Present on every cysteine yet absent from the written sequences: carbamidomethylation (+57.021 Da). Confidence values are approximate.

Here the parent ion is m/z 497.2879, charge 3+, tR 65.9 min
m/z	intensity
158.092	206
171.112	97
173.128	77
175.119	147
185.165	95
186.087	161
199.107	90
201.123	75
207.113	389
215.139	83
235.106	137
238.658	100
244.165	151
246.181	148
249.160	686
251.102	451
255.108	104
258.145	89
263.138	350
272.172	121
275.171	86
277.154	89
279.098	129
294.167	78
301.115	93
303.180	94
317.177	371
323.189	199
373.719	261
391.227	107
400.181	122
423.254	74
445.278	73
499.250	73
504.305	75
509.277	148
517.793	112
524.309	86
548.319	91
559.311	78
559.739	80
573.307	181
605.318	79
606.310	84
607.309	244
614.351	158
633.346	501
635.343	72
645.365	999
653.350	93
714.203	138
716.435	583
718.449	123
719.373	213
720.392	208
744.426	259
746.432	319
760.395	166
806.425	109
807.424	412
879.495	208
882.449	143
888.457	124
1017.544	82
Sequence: HRPIEIVGDQVVK
Certainty: 99%
Theoretical neutral mass: 1488.8413 Da; Error: +0.4 ppm; Explained intensity: 24%; Bond coverage: 8 of 12; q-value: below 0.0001; Protein match: Thioredoxin reductase (trxB, O66790); Residues: 210-222; Observed mass: 1488.842 Da; Order not shown by the fragments: H1-R2, P3-I4, G8-D9, V12-K13
Fragment matches: y3^2 173.128 | y2 246.181 | b2 294.167 | internal GDQ 301.115 | b5^2 317.177 | b6^2 373.719 | internal VGDQ 400.181 | b7^2 423.254 | b4 504.305 | b9^2 509.277 | b10^2 573.307 | b5 633.346 | y7 744.426 | b6 746.432 | b9 1017.544

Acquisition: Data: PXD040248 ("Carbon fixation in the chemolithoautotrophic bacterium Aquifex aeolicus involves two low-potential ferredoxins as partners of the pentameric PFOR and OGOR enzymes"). Species: Aquifex aeolicus. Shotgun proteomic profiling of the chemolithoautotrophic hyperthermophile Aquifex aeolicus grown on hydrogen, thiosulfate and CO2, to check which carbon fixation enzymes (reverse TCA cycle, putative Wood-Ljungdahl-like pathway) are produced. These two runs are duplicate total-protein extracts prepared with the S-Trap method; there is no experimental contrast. The sample: strain: VF5; material: cells; medium: SME mineral medium with thiosulfate under H2/CO2; time: late exponential phase; extract: total protein extract (5% SDS), S-Trap digestion. The peptides result from digestion with trypsin. Setup: Q Exactive, HCD.